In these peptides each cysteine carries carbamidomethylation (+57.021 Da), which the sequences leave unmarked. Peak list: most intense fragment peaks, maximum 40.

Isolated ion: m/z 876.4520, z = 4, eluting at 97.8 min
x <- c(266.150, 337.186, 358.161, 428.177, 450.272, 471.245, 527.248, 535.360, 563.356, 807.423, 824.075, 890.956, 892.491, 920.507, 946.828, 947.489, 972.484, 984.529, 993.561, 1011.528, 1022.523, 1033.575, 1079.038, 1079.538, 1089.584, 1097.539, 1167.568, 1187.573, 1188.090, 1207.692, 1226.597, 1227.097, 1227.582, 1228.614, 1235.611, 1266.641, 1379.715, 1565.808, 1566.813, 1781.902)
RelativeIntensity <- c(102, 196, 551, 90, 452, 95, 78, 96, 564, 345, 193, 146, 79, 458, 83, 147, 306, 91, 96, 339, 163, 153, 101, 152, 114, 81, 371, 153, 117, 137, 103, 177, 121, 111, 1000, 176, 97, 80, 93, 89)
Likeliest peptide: DLELPPAALIPSENVYSQWLVGYAASRHFMK
Estimated confidence: highly likely, 90%
Other candidates: none close
Modifications: none | Calculated monoisotopic mass: 3501.7755 Da | Mass error: +1.0 ppm | Matched intensity: 82% | Backbone bonds with an ion: 14 of 30 | Source protein: B-cell lymphoma/leukemia 11B (BCL11B, Q9C0K0) | Taxon: Homo sapiens
Peak assignments:
m/z 266.150: int(PPA)
m/z 337.186: int(PPAA)
m/z 358.161: b3
m/z 428.177: int(PSEN)
m/z 450.272: int(PPAAL)
m/z 471.245: b4
m/z 527.248: int(PSENV)
m/z 563.356: int(PPAALI)
m/z 807.423: b8
m/z 824.075: y21(3+)
m/z 890.956: y15(2+)
m/z 920.507: b9
m/z 946.828: y25(3+)
m/z 947.489: y8
m/z 972.484: y16(2+)
m/z 1011.528: y27(3+)
m/z 1033.575: b10
m/z 1079.038: y18(2+)
m/z 1079.538: y18(2+) M+1
m/z 1167.568: y10
m/z 1226.597: y21-18(2+)
m/z 1227.097: y21-17(2+)
m/z 1235.611: y21(2+)
m/z 1266.641: y11
m/z 1379.715: y12
m/z 1565.808: y13
m/z 1566.813: y13 M+1

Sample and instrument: Species: Homo sapiens. Recorded for this sample: strain: U2OS; treatment: hydroxyurea; time: 2 h; extract: His10-SUMO-2 conjugate purification (denaturing). Protease for the digest: trypsin. Peptides were fragmented with HCD.